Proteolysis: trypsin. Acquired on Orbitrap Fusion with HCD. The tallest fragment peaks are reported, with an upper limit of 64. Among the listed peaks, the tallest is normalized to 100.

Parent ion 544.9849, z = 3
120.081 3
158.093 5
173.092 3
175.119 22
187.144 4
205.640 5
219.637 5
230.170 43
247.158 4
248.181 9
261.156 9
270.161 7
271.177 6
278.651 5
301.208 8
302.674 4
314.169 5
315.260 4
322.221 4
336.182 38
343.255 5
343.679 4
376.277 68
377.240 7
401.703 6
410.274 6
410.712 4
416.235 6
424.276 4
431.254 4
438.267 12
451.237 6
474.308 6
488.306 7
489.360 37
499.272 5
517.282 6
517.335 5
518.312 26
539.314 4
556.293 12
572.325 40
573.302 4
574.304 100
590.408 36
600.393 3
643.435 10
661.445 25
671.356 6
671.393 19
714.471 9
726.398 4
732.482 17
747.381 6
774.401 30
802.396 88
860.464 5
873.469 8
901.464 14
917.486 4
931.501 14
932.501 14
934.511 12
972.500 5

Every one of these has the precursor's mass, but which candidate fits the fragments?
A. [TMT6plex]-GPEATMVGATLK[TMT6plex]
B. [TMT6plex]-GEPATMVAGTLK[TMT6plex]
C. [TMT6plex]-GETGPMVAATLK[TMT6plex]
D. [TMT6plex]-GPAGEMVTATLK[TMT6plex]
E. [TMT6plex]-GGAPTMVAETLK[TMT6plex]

[TMT6plex]-GETGPMVAATLK[TMT6plex] (C).

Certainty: very high, 99%
Explained peaks: {"internal AT": 173.09, "tag ion": 230.17, "y4-H2O++": 322.22, "y1": 376.28, "b2": 416.24, "y2": 489.36, "b3-H2O": 499.27, "b3": 517.28, "p-NH3+++": 539.31, "b4-H2O": 556.29, "b4": 574.30, "y3": 590.41, "y4-H2O": 643.44, "y4": 661.45, "b5": 671.36, "y5-H2O": 714.47, "y5": 732.48, "a6": 774.40, "b6": 802.40, "a7": 873.47, "b7": 901.46, "b8": 972.50}